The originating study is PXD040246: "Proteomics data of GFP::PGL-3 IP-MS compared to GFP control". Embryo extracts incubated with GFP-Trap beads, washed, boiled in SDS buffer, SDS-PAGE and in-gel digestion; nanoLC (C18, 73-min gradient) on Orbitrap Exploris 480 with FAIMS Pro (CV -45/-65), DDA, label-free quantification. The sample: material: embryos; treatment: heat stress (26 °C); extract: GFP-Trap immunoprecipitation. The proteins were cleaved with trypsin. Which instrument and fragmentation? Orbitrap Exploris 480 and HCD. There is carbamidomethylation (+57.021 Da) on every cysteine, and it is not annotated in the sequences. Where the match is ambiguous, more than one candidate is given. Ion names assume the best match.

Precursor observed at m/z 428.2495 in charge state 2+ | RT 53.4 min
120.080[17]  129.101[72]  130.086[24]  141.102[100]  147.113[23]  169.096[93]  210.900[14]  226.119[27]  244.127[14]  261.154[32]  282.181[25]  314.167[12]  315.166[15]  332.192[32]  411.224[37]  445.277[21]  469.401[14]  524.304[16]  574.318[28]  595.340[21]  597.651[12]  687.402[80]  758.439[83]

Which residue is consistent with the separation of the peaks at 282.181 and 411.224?
Gap of 129.043 observed, consistent with residue mass 129.043 for glutamate (E).

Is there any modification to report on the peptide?
The answer is no.

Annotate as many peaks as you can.
a2 at 141.102; b2 at 169.096; y7 at 758.439; y6 at 687.402; y1-H2O at 129.101; b4 at 411.224; y2 at 261.154; y3 at 332.192; y5 at 574.318; b3 at 282.181; y1-NH3 at 130.086; y1 at 147.113; y4 at 445.277; b6 at 595.340; b5 at 524.304; y3-NH3 at 315.166; y2-NH3 at 244.127

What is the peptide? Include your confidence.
{"PALELANK": "99%"}